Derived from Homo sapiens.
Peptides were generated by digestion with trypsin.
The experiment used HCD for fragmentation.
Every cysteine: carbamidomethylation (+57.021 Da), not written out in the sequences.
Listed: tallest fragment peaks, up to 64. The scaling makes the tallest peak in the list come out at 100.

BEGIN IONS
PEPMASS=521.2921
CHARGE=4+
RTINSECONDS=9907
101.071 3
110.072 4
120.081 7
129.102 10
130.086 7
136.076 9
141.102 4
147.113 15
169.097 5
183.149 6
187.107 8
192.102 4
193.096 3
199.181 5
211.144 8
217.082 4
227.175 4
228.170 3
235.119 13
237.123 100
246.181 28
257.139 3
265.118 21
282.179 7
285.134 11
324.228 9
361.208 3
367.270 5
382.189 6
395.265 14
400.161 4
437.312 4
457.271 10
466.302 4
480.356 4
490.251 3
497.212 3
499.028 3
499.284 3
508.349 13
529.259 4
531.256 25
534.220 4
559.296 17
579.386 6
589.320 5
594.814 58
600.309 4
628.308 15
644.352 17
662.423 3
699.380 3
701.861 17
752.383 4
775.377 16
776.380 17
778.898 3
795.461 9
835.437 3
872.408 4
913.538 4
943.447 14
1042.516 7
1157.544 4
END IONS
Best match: APILIATDVASRGLDVEDVK
Posterior probability: 0.99
Modifications: none
Mass error: +1.2 ppm
Share of listed intensity explained: 43%
Neutral mass: 2081.139 Da
Stretches of unproven order: A1-P2, S11-D15
Assignments:
  147.11 y1+
  246.18 y2+
  361.21 y3+
  490.25 y4+
  589.32 y5+
  559.30 y10++
  594.81 y11++
  644.35 y12++
  701.86 y13++
  752.38 y14++
  169.10 b2+
  282.18 b3+
  395.27 b4+
  508.35 b5+
  579.39 b6+
  795.46 b8+
  129.10 y1-H2O+
  130.09 y1-NH3+
  228.17 y2-H2O+
  778.90 y15-H2O++
  835.44 y16-H2O++
  662.42 b7-H2O+
  141.10 a2+
  367.27 a4+
  480.36 a5+
  324.23 PIL internal
  437.31 PILI internal